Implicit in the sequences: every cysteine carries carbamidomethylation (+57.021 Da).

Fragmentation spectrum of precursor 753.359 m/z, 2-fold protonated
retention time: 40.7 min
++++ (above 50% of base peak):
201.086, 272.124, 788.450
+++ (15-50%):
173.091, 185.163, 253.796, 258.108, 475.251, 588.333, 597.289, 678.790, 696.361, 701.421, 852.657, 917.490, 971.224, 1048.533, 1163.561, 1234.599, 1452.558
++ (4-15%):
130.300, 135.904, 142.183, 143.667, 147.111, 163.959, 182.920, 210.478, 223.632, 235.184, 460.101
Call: AEAADMESILAADAK
Match confidence: 99%
PTMs: none
Monoisotopic mass: 1504.7079 Da
Source protein: SprD (sprD, A1E5U4)
Peak labels:
147.111 y1 +K
475.251 y5
588.333 y6 +L
701.421 y7 +I
788.450 y8 +S
917.490 y9 +E
1048.533 y10 +M
1163.561 y11 +D
1234.599 y12 +A
201.086 b2 +AE
272.124 b3 +A
173.091 a2
258.108 internal AAD

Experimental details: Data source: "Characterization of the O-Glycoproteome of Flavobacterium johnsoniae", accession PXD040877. The analysed material came from Flavobacterium johnsoniae UW101. Sample details: strain: UW101; extract: SDS-PAGE gel bands, trypsin digest. Proteins were cut into peptides with trypsin. Spectra were acquired on Orbitrap Fusion Lumos.